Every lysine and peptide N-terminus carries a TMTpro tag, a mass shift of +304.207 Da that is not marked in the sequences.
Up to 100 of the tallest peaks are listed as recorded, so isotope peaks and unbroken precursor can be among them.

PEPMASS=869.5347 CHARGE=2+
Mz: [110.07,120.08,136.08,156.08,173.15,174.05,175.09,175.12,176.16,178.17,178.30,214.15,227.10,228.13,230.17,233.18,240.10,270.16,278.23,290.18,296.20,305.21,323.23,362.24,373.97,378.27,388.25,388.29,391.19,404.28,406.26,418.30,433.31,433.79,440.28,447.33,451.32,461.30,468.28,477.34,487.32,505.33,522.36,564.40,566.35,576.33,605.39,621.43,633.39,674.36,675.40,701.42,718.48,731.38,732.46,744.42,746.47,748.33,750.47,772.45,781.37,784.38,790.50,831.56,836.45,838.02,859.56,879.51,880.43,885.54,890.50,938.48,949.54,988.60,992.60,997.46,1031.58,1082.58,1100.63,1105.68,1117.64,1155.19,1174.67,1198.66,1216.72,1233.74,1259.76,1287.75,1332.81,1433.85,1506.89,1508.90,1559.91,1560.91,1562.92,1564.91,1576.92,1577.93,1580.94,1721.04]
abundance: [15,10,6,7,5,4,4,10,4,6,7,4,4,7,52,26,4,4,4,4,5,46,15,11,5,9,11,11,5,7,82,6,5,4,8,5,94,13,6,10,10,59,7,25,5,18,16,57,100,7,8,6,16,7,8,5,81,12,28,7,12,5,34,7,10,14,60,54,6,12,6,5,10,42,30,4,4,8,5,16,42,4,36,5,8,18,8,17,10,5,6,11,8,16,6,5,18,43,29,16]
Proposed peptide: TVQLIEEGIK - very high, 99%
Monoisotopic mass: 1737.0533 Da
Precursor mass error: +0.9 ppm
Backbone bonds with an ion: 9 of 9
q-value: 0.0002
Measured neutral mass: 1737.055 Da
Annotation: 228.13 int. VQ; 305.21 intact tag; 378.27 a1; 406.26 b1; 433.31 y1-H2O; 451.32 y1; 477.34 a2; 487.32 b2-H2O; 505.33 b2; 564.40 y2; 605.39 a3; 621.43 y3; 633.39 b3; 718.48 a4; 732.46 y4-H2O; 746.47 b4; 750.47 y4; 831.56 a5; 859.56 b5; 879.51 y5; 988.60 b6; 992.60 y6; 1105.68 y7; 1117.64 b7; 1174.67 b8; 1216.72 y8-NH3; 1233.74 y8; 1287.75 b9; 1332.81 y9

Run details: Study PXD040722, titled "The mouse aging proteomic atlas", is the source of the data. The sample was sourced from Mus musculus. Conditions of this sample: strain: C57BL/6J; genotype: wild type; mixed in run: ages 6, 15, 24 and 30 months. Digest: trypsin. Instrument = Orbitrap Fusion Lumos.